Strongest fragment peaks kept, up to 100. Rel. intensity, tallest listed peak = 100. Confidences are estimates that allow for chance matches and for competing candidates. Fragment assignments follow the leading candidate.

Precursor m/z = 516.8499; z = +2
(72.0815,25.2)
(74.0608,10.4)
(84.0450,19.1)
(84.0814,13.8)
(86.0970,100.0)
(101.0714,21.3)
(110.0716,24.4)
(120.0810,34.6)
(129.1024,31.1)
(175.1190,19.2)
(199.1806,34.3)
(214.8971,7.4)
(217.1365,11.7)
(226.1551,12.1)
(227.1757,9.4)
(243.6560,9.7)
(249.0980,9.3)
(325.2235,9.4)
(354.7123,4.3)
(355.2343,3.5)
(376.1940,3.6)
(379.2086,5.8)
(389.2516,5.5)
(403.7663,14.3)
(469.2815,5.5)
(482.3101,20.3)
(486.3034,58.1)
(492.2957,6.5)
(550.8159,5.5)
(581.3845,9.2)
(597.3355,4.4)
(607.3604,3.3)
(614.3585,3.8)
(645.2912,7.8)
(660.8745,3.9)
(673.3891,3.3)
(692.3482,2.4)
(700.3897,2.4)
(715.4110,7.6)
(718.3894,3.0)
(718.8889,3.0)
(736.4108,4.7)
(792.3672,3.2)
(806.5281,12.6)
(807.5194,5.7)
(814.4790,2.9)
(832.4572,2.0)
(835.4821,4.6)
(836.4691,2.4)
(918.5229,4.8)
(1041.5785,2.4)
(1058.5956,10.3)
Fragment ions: 72.08 (V immonium), 84.08 (K-NH3 immonium), 86.10 (L/I immonium), 175.12 (y1), 199.18 (a2), 227.18 (b2), 325.22 (internal PKV), 355.23 (y6++), 403.77 (y7++), 482.31 (y4), 581.38 (y5), 806.53 (y7)
Assignment: LLPKVPLPR [very strong]
Modifications: none
Formula: C50H89N13O10
Precursor mass error: -0.3 ppm
Intensity explained: 42%
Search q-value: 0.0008
Protein's organism: Mus musculus
Neutral mass: 1031.685 Da
Residues the ladder does not order: P6-P8

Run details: The sample derives from Mus musculus. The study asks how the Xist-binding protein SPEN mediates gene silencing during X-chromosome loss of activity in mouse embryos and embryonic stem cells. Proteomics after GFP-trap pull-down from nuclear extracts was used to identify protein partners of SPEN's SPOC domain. Nuclear extracts from 50 million cells, sonication and Benzonase digestion, overnight GFP-trap magnetic agarose immunoprecipitation, five washes. Recorded for this sample: material: nuclear extract; extract: GFP-trap immunoprecipitate. The protease here was trypsin. These are HCD spectra acquired on Q Exactive HF-X.